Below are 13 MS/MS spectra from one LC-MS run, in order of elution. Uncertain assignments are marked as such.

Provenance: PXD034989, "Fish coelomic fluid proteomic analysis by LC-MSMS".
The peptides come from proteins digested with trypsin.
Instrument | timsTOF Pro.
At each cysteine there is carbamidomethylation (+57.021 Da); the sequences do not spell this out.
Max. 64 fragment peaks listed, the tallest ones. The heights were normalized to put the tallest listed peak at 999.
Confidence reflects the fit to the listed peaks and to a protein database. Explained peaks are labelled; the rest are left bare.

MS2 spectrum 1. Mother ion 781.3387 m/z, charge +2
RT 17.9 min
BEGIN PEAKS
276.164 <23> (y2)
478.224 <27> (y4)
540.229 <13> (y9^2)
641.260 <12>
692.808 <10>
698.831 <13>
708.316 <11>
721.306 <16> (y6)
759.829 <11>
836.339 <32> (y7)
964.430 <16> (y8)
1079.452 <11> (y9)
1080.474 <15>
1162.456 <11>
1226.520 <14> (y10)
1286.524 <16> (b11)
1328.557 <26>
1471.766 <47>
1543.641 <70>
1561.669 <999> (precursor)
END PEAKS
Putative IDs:
* FSTFDKDQDSDTR [90%]
PTMs: none; Calculated mass: 1560.6692 Da; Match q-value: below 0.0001

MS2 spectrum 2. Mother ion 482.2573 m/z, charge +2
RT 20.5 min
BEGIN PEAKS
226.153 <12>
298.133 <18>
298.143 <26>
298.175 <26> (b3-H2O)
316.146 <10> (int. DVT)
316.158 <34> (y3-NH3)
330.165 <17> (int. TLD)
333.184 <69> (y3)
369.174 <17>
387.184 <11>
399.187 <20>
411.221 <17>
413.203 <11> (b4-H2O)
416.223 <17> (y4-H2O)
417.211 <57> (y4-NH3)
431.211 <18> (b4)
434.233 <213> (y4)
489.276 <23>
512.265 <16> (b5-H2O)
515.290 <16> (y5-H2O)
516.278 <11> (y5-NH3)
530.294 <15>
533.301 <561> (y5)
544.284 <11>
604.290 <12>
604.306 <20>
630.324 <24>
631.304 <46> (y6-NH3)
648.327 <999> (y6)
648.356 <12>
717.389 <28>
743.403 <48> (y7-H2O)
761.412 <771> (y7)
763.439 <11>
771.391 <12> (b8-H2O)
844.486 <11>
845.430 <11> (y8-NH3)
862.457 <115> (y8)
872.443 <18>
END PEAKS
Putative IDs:
* TTLDVTTGR [99%]
PTMs: none; Calculated mass: 962.5033 Da; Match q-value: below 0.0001

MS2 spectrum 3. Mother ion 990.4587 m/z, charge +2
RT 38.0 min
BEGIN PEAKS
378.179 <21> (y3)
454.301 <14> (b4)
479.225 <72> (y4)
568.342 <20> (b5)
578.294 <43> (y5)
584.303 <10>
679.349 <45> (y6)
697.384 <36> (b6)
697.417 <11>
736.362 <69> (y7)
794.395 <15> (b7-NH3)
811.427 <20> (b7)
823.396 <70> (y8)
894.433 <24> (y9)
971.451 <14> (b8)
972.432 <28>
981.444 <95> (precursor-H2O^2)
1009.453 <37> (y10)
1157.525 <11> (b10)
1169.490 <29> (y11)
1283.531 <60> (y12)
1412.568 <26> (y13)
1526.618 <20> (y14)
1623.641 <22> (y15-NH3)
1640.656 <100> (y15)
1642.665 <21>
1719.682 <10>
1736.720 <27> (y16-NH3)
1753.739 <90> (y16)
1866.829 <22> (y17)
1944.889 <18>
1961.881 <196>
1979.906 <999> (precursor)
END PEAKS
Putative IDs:
* ILINNENCDASGTVTCAK [99%]
PTMs: only the fixed ones; Calculated mass: 1978.9088 Da; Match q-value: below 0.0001

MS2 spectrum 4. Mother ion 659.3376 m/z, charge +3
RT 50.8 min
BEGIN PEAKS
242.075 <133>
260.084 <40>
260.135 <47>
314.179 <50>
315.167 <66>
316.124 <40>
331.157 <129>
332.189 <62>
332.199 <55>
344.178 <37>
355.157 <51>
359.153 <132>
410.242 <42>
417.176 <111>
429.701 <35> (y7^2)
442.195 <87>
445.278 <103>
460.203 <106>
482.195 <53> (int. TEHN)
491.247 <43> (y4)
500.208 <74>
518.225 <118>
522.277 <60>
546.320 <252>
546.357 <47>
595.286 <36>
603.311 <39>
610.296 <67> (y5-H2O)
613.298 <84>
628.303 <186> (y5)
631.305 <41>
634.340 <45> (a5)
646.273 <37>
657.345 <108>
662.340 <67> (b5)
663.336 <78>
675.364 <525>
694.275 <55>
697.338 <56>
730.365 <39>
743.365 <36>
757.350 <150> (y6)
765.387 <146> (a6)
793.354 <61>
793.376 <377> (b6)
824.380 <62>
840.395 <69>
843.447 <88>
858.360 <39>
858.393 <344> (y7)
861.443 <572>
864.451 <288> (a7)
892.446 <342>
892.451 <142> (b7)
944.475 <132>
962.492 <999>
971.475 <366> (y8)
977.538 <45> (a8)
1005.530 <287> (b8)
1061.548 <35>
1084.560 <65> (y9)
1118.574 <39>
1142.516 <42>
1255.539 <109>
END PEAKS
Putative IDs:
* FNRPFMVIITEHNTEK [99%]
PTMs: none; Calculated mass: 1974.9986 Da; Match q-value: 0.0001

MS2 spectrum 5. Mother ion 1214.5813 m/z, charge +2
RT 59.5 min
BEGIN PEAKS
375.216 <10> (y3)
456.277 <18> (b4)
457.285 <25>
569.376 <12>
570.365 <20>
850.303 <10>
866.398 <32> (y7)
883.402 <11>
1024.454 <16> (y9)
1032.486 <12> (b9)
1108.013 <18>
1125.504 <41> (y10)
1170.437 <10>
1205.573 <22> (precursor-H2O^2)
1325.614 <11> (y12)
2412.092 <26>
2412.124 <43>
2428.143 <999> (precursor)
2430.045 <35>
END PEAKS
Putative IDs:
* LTQLINDM(ox)SASITSATQDM(ox)VEK [90%]
PTMs: oxidation on M8 and oxidation on M19; Calculated mass: 2427.1509 Da; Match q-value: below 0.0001; Protein: Antifreeze protein type IV (LOC116036105, A0A8C9YIJ4)

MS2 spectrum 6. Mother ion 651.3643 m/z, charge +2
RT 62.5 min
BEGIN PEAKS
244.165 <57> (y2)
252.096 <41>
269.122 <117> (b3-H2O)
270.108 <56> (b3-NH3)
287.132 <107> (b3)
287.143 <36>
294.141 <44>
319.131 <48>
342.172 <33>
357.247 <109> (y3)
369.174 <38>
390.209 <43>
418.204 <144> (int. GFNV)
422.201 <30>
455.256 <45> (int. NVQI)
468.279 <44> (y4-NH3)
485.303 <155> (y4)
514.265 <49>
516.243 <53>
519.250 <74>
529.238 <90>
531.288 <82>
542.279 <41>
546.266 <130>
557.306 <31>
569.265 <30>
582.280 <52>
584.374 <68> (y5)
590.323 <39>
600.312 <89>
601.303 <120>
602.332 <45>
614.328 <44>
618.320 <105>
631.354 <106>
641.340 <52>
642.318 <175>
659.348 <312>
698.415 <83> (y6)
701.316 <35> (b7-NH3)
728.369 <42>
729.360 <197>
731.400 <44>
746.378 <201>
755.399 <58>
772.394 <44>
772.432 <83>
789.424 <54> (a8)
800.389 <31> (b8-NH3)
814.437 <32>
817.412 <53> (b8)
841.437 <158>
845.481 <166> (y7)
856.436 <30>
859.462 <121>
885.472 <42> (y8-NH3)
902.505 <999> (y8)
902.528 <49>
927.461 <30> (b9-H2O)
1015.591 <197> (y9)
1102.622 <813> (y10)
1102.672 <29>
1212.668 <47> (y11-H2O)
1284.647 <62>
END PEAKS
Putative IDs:
* AQSIGFNVQIPK [99%]
PTMs: none; Calculated mass: 1300.7139 Da; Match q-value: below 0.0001

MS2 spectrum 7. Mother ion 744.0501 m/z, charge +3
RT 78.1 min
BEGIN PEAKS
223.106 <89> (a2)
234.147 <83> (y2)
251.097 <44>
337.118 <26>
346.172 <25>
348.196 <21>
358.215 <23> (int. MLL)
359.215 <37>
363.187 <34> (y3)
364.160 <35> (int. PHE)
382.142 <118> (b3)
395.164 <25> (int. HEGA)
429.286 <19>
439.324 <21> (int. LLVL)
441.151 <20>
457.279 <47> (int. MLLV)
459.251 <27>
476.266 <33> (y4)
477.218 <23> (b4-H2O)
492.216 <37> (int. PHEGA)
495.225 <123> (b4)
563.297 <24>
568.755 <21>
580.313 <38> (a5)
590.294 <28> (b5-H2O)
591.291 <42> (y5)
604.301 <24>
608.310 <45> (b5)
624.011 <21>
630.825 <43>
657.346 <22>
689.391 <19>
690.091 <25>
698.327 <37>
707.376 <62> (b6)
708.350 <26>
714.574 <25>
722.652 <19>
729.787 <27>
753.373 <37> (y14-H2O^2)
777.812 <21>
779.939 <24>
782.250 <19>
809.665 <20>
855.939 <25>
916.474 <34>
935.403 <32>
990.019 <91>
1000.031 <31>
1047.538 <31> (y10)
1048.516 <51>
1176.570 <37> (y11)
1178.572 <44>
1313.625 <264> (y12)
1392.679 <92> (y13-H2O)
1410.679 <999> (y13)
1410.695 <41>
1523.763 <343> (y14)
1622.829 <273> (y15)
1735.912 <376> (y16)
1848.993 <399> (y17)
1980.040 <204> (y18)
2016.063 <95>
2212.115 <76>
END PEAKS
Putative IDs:
* SYMLLVLPHEGASLQDIESK [99%]
PTMs: none; Calculated mass: 2229.1351 Da; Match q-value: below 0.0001; Protein: Angiotensinogen (agt, A0A8D0DFR4)

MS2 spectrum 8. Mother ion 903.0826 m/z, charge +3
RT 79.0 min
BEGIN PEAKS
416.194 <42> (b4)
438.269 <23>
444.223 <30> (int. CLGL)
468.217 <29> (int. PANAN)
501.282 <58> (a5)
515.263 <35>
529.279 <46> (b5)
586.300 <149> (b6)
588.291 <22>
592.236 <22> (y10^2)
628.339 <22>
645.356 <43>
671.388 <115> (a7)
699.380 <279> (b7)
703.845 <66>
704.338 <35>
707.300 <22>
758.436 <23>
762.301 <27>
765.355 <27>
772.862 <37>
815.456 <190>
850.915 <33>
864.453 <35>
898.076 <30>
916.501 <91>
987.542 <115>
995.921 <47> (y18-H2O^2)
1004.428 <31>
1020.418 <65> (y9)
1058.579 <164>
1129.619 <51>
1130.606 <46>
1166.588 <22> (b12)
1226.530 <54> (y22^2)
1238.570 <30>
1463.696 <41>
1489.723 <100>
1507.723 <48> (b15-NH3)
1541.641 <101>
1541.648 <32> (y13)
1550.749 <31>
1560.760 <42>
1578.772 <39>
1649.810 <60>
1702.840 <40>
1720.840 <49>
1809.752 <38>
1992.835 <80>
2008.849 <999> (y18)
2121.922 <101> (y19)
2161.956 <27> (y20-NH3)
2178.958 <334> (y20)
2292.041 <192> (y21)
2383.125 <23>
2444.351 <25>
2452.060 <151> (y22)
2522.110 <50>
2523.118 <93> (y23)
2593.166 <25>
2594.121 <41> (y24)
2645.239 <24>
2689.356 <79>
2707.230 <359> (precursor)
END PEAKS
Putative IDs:
* LAACLGLPANANPFNYDGAADFCHK [90%]
PTMs: only the fixed ones; Calculated mass: 2706.2319 Da; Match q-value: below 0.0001; Protein: Saxitoxin and tetrodotoxin-binding protein 1-like (LOC116064680, A0A8C9ZCQ8)

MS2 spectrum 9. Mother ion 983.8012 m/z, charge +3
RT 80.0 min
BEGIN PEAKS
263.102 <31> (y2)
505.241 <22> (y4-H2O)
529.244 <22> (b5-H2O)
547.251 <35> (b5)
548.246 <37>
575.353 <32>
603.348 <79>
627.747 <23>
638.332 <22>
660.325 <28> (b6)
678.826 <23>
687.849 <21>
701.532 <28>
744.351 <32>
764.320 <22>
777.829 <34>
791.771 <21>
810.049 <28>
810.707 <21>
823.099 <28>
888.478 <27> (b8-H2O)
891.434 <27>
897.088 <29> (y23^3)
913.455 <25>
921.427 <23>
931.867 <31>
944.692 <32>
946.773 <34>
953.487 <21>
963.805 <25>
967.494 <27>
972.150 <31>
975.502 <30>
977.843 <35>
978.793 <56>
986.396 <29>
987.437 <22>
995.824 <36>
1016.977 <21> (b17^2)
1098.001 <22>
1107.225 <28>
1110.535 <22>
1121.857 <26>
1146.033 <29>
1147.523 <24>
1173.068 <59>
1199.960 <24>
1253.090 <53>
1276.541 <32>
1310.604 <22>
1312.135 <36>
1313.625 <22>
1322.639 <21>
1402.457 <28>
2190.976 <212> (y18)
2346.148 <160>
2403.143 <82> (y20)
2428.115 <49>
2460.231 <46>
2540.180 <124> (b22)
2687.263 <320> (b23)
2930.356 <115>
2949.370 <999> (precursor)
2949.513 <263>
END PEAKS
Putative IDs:
* LM(ox)ANTLVFDNFNHHNTFSGHLLFPM(ox) [60%]

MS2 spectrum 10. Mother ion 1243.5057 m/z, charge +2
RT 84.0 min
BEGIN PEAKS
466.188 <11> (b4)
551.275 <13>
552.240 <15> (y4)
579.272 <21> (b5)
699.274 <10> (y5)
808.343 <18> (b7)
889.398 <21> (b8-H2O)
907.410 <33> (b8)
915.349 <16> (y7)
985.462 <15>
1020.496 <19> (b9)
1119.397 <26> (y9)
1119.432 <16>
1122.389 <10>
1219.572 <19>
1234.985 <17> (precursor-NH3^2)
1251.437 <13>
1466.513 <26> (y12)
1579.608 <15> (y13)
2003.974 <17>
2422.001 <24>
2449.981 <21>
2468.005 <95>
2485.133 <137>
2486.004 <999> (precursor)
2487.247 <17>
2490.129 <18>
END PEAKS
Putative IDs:
* TSYNLNDVLSEMGM(ox)TDM(ox)FDDR [80%]
* TSYNLNDVLSEM(ox)GMTDM(ox)FDDR [10%]
Too few site-determining ions to place the modification firmly.
Protein: Thyroxine-binding globulin (LOC116057263, A0A8D0AXP5)

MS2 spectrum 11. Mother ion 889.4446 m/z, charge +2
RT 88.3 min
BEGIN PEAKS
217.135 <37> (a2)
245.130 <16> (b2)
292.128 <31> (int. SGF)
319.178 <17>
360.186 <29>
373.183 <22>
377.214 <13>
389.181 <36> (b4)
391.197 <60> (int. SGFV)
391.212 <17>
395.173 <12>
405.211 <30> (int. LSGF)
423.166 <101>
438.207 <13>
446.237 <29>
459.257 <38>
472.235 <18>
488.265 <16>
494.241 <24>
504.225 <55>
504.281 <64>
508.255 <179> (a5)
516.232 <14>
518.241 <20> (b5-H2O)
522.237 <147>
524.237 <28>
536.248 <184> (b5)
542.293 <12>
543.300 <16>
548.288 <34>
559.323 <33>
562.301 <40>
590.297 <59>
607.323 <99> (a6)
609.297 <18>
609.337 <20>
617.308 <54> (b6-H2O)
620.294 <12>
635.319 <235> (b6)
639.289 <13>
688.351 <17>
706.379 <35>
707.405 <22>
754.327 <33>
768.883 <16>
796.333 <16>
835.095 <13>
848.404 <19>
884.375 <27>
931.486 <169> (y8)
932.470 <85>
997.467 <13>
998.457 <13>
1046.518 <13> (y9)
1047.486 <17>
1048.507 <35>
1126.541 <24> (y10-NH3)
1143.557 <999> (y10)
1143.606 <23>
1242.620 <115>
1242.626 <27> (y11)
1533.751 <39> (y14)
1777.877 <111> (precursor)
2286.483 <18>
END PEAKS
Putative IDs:
* MLSGFVPDPESLNMLK [90%]
PTMs: none; Calculated mass: 1776.8790 Da; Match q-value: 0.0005

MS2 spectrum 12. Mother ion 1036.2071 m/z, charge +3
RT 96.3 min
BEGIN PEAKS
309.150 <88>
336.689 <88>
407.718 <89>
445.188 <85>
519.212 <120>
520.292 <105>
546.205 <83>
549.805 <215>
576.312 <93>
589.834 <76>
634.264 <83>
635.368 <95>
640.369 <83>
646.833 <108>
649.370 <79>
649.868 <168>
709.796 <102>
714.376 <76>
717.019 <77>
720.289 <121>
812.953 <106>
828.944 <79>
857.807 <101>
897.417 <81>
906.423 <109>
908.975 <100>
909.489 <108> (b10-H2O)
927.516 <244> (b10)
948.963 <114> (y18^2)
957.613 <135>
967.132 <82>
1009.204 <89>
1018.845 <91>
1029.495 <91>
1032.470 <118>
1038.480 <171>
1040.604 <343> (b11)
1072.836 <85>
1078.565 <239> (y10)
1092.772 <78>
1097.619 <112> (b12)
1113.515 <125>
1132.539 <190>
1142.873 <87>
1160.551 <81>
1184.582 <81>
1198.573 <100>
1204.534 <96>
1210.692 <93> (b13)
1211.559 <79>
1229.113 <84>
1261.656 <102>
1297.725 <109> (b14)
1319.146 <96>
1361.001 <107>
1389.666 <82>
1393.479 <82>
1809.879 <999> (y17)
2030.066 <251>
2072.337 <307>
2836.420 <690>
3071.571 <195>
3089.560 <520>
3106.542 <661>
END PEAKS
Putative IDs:
* LPGTATTATLIGLSPGSNYNVM(ox)VEALMGALK [35%]
* LPGTATTATLIGLSPGSNYNVMVEALM(ox)GALK [25%]
Too few site-determining ions to place the modification firmly.

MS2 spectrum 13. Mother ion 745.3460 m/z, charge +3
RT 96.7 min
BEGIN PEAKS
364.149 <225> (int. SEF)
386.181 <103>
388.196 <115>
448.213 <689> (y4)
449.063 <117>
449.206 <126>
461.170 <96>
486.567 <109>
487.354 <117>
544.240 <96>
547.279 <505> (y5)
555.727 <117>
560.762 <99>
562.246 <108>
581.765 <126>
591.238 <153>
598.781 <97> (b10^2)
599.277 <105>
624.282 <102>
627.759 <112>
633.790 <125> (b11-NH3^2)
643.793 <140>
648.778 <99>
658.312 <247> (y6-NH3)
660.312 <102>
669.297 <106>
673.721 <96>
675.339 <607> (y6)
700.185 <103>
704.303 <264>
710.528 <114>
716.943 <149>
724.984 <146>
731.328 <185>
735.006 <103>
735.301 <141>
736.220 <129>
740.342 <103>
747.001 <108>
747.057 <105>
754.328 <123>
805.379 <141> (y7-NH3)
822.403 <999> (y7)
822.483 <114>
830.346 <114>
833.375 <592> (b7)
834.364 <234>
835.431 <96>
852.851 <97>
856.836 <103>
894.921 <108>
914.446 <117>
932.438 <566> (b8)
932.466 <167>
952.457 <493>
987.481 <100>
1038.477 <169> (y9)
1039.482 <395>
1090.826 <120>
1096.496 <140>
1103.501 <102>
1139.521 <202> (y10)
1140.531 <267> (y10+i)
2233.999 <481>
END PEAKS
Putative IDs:
* NKFDVDNVYTSEFQVSGER [90%]
PTMs: none; Calculated mass: 2233.0287 Da; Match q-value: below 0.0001; Protein: Antithrombin-III (serpinc1, A0A8D0D527)